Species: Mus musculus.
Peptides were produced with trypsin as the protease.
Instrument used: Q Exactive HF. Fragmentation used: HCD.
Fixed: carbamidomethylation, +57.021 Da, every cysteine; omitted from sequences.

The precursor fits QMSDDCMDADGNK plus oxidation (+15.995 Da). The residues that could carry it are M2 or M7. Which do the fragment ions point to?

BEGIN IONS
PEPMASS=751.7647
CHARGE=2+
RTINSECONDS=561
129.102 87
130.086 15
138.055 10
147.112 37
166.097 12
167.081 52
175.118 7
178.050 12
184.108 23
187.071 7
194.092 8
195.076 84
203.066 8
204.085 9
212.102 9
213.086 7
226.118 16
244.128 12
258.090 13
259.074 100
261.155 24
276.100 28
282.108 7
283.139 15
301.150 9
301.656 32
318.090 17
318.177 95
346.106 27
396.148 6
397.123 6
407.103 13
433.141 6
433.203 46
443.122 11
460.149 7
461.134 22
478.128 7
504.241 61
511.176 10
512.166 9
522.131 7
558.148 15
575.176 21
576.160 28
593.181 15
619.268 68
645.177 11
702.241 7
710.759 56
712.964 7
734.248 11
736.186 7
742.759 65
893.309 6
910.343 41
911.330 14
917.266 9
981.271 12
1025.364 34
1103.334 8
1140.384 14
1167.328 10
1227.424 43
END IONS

Putting the modification on M2 matches y8 at 910.343, y9 at 1025.364 and y11 at 1227.424; putting it on M7 does not. The modified site is M2, giving QM[Oxidation]SDDCMDADGNK.

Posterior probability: 99%
Peak identities: 259.074 b2-NH3; 318.177 y3; 129.102 y1-H2O; 619.268 y6; 742.759 parent-H2O²⁺; 504.241 y5; 433.203 y4; 1227.424 y11; 910.343 y8; 147.112 y1; 1025.364 y9; 276.100 b2; 576.160 b5-NH3; 346.106 b3-NH3; 261.155 y2; 461.134 b4-NH3; 575.176 b5-H2O; 318.090 int SDD; 593.181 b5; 130.086 y1-NH3; 1140.384 y10; 258.090 b2-H2O; 407.103 int DCM; 981.271 b8-H2O; 244.128 y2-NH3; 1167.328 b10-H2O; 212.102 b2-CH4SO; 301.150 y3-NH3; 203.066 int SD; 736.186 b6-NH3; 187.071 int DA; 522.131 int DDCM; 460.149 b4-H2O; 433.141 int MDAD; 893.309 y8-NH3